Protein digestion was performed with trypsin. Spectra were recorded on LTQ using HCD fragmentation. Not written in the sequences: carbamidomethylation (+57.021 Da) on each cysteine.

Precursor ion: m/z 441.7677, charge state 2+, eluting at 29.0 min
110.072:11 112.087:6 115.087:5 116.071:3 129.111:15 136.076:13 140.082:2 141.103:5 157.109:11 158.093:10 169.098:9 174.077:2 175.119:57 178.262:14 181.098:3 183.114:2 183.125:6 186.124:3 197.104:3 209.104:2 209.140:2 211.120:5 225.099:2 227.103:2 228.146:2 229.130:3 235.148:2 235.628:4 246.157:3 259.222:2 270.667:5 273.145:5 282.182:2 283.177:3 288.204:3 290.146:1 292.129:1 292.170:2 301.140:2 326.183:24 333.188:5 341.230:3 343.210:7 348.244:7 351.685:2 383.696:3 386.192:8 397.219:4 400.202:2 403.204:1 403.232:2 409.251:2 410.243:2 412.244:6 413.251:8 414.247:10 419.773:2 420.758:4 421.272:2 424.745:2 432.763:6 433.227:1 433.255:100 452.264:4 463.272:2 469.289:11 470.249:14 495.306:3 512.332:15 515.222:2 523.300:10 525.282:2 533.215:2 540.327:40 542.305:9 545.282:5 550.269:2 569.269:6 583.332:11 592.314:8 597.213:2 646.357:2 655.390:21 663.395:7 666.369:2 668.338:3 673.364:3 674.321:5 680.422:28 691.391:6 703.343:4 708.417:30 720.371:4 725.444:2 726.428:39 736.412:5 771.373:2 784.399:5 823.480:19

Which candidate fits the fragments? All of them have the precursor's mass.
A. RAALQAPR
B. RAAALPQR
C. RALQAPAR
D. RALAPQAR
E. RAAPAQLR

C
The counts of b and y ions that match are 8 for A, 5 for B, 14 for C, 8 for D and 6 for E.

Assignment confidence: 0.99
Explained peaks: 433.26 [precursor-NH3(2+)]; 175.12 [y1]; 540.33 [b5]; 726.43 [y7]; 708.42 [b7]; 680.42 [a7]; 326.18 [y3-NH3]; 655.39 [y6]; 512.33 [a5]; 469.29 [b4]; 157.11 [y1-H2O]; 158.09 [y1-NH3]; 523.30 [b5-NH3]; 414.25 [y4]; 169.10 [int(AP)]; 542.31 [y5]; 343.21 [y3]; 112.09 [Imm-R-NH3]; 691.39 [b7-NH3]; 432.76 [precursor-H2O(2+)]; 141.10 [int(AP-CO)]; 211.12 [b2-NH3]; 270.67 [b5(2+)]; 397.22 [y4-NH3]; 452.26 [b4-NH3]; 246.16 [y2]; 341.23 [b3]; 229.13 [y2-NH3]; 235.15 [b4(2+)]; 228.15 [b2]; 410.24 [int(LQAP)]; 525.28 [y5-NH3]